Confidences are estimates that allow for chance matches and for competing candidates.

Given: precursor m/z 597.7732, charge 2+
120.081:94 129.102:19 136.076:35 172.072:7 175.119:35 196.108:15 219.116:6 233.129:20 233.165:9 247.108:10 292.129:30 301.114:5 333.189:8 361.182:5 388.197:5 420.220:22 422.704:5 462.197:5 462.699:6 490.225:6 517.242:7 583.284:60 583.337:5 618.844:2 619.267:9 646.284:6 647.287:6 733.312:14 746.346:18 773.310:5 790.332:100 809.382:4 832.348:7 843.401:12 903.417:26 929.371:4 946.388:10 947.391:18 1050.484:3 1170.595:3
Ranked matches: {"SGFIGNEEADR": "near certain"}
PTMs: none; Elemental formula: C49H75N15O20; Calculated mass: 1193.5313 Da; Error: +0.5 ppm; Matched intensity: 51%; Cleavages seen: 8 of 10; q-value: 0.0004; Protein's organism: Homo sapiens; Precursor neutral mass: 1193.532 Da; Termini: one end was not made by the enzyme; Residues whose order the peaks leave open: S1-G2, A9-D10
Peaks accounted for: 175.119 (y1+) | 361.182 (y3+) | 490.225 (y4+) | 619.267 (y5+) | 733.312 (y6+) | 790.332 (y7+) | 903.417 (y8+) | 1050.484 (y9+) | 292.129 (b3+) | 773.310 (y7-NH3+) | 172.072 (int. GN) | 301.114 (int. GNE) | 120.081 (F immonium)

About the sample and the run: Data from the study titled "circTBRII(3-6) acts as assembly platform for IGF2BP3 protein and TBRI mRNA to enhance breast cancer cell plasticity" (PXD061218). The analysed material came from Homo sapiens. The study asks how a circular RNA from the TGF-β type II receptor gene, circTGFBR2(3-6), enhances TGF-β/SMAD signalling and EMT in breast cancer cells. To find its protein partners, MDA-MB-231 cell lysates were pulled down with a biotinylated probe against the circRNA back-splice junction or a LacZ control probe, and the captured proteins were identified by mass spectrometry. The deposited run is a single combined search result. Recorded for this sample: strain: MDA-MB-231; material: cell lysate; extract: RNA pull-down with biotinylated antisense probe, on-bead tryptic digest. Proteins were cut into peptides with trypsin. The instrument was Orbitrap Exploris 480, and the fragmentation method was HCD.